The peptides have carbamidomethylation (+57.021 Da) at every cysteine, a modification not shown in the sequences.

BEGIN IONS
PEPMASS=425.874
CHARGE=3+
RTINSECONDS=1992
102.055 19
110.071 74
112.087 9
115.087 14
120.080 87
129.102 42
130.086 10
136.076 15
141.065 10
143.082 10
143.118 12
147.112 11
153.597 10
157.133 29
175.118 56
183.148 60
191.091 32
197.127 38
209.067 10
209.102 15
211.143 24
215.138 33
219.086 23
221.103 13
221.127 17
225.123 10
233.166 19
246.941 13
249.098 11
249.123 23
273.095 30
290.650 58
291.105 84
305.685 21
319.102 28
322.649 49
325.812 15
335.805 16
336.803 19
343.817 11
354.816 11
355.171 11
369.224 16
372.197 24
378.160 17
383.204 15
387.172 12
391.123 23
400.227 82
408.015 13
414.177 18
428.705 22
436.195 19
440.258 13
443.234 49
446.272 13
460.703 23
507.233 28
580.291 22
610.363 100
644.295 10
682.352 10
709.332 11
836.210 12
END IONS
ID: ELIFEHAGGM[Oxidation]R
Probability correct: 99%
Mods: oxidation on M10
Chemical formula: C55H86N16O17S
Share of listed intensity explained: 40%
Cleavages seen: 6 of 10
Precursor neutral mass: 1274.600 Da
Order taken from the database: E1-I3, G8-M10
Assigned peaks: 175.118 = y1+ | 436.195 = y4+ | 507.233 = y5+ | 644.295 = y6+ | 322.649 = y6++ | 387.172 = y7++ | 460.703 = y8++ | 372.197 = y4-CH4SO+ | 443.234 = y5-CH4SO+ | 580.291 = y6-CH4SO+ | 290.650 = y6-CH4SO++ | 709.332 = y7-CH4SO+ | 355.171 = y7-CH4SO++ | 378.160 = y7-H2O++ | 428.705 = y8-CH4SO++ | 225.123 = b2-H2O+ | 102.055 = a1+ | 215.138 = a2+ | 414.177 = internal-FEH | 110.071 = immonium H | 112.087 = immonium R-NH3 | 120.080 = immonium F

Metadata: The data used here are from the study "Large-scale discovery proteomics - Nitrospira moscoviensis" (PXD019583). The sample material stems from Nitrospira moscoviensis. Recorded for this sample: run type: fraction series; strain: M-1; genome: NZ_CP011801.1; material: cells; medium: NOB mineral salts medium with nitrite; setting: membrane bioreactor, steady state; extract: soluble protein fraction, high pH reversed-phase fractionated; fraction: high pH fraction 4. Digestion enzyme: trypsin. Instrument: Q Exactive.